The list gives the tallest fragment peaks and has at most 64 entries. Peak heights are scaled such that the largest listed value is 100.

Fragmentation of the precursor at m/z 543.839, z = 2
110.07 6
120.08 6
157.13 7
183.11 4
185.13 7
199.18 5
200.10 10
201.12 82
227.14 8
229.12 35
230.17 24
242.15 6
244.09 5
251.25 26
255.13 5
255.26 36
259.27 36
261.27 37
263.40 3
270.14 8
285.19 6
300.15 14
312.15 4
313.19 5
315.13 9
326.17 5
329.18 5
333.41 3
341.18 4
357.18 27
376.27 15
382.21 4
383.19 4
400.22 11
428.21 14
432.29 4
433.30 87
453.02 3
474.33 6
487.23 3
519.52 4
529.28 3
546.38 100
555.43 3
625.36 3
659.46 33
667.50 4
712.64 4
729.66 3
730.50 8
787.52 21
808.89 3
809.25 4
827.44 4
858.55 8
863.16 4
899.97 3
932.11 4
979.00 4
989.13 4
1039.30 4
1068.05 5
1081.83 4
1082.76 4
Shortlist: {"DLAGAIIGK(tmt)": "confident, 99%"}
Elemental formula: C46[13C]4H88N11[15N]O14
Bonds covered: 7 of 8
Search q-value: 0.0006
Source protein: Heterogeneous nuclear ribonucleoprotein K (MGAL_10B008791, A0A8B6C7U1)
Position in protein: 474-482
Precursor neutral mass: 1085.663 Da
Residues whose order the peaks leave open: D1-L2
Peak labels: y1 376.27 | y2 433.30 | y3 546.38 | y4 659.46 | y5 730.50 | y6 787.52 | y7 858.55 | b2 229.12 | b3 300.15 | b4 357.18 | b5 428.21 | a2 201.12 | a4 329.18 | a5 400.22 | int(LA-CO) 157.13 | int(LA) 185.13 | int(AGA) 200.10 | int(LAG) 242.15 | int(LAGA) 313.19 | whole tag 230.17

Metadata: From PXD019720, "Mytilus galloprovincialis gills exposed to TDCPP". The sample was sourced from Mytilus galloprovincialis. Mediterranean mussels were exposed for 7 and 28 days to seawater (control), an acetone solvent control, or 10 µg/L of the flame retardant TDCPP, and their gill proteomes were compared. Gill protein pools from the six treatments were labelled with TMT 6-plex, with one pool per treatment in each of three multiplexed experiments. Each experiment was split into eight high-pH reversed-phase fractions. Recorded for this sample: run type: fraction series; material: gills; mixed conditions: control, solvent control (acetone) and TDCPP 10 µg/L at 7 and 28 days; extract: high pH reversed-phase peptide fraction; fraction: fraction 4. The sample was digested using trypsin. Data acquired on LTQ Orbitrap Elite.